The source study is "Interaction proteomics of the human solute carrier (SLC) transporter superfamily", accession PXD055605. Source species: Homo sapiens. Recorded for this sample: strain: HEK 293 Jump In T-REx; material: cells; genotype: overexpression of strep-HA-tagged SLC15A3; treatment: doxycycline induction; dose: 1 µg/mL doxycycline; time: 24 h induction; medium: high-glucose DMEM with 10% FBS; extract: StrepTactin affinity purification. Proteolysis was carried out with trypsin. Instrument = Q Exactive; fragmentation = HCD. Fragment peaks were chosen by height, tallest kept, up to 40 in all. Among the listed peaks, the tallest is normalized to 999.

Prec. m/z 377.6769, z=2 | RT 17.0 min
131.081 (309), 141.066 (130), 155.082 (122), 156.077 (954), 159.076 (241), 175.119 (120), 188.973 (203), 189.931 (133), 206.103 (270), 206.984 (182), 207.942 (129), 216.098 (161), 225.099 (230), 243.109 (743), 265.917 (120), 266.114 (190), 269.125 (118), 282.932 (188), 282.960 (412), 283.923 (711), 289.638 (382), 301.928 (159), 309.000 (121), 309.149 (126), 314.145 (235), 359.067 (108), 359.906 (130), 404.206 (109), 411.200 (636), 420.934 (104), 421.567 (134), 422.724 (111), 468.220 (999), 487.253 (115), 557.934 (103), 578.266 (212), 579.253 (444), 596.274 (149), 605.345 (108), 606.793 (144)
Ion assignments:
156.077: y1
243.109: y2
314.145: y3
411.200: y4
206.103: y4^2
468.220: y5
596.274: y6
159.076: b2
225.099: y2-H2O
578.266: y6-H2O
579.253: y6-NH3
289.638: y6-H2O^2
141.066: b2-H2O
269.125: b3-H2O
131.081: a2
155.082: int(GP)
216.098: int(SQ)
Interpretation: ASQGPASH
Estimated confidence: near certain, 99%
Mods: none; Formula: C30H47N11O12; Precursor mass error: -1.7 ppm; Share of listed intensity explained: 62%; Source protein: Solute carrier family 15 member 3 (SLC15A3, Q8IY34); Location: 566-573; Specificity: one end was not made by the enzyme; Residues whose order the peaks leave open: A1-S2